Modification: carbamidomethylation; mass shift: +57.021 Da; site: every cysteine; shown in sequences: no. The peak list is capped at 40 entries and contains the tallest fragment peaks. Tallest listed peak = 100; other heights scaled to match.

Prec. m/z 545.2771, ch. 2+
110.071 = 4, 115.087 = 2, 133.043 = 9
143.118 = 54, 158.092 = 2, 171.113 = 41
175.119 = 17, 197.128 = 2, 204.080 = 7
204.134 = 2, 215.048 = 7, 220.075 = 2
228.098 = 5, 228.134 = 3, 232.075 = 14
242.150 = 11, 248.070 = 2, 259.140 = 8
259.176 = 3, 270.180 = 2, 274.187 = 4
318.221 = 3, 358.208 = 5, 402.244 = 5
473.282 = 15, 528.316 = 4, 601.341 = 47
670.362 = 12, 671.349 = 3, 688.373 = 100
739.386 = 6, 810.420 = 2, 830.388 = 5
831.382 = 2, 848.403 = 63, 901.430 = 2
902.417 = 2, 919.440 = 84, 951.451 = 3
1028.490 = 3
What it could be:
1) AVACSGAAQVR (confidence 0.99)
Mass error: -0.0 ppm; Share of listed intensity explained: 89%; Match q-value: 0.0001; Residues whose order the peaks leave open: A1-V2, G6-A7
Matched peaks:
133.04: immonium C(cam)
143.12: a2
158.09: y1-NH3
171.11: b2
175.12: y1
204.08: int(AC-CO)
220.08: int(CS-CO)
228.13: int(QV)
232.08: int(AC)
242.15: b3
248.07: int(CS)
274.19: y2
402.24: y3
473.28: y4
601.34: y6
670.36: y7-H2O
671.35: y7-NH3
688.37: y7
830.39: y8-H2O
831.38: y8-NH3
848.40: y8
901.43: y9-H2O
902.42: y9-NH3
919.44: y9

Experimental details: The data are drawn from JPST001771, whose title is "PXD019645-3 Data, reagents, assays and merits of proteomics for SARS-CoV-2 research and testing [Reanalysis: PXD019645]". Sample conditions: material: cells. Digestion: trypsin. Instrument = Orbitrap Fusion Lumos.